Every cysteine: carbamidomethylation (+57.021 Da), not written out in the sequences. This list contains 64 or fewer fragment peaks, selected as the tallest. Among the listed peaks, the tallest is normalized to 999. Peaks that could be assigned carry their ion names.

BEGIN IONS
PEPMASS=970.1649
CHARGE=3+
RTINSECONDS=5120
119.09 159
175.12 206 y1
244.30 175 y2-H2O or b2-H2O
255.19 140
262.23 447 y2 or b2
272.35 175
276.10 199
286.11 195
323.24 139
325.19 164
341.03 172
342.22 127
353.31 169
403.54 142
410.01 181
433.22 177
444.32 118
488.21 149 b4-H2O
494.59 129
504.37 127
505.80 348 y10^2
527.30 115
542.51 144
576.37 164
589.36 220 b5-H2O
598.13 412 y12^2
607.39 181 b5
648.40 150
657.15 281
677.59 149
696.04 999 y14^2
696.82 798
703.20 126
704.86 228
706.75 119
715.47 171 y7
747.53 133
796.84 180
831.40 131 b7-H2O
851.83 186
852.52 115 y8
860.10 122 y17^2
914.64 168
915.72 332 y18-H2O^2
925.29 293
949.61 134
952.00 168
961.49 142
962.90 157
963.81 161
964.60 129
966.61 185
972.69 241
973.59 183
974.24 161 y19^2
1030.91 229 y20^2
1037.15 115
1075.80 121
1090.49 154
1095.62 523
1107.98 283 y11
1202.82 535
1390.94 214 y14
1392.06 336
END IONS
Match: TCDETIELVEQTVPVSPASHGLVLASR
How sure: high
Modifications: only the fixed ones; Chemical formula: C124H206N34O44S; Calculated monoisotopic mass: 2907.4648 Da; Explained intensity: 35%; Cleavages seen: 11 of 26; Measured neutral mass: 2907.473 Da; Stretches of unproven order: T1-T5, I6-E7, V9-E10, Q11-V13, P14-V15, A18-S19, G21-S26

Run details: Source species: Methylorubrum extorquens PA1. Sample conditions: strain: PA1; material: bacterial cells. The proteins had been digested by trypsin. Mass spectrometer Orbitrap Fusion, fragmentation HCD. Expect fragment mass errors of up to 0.5 m/z.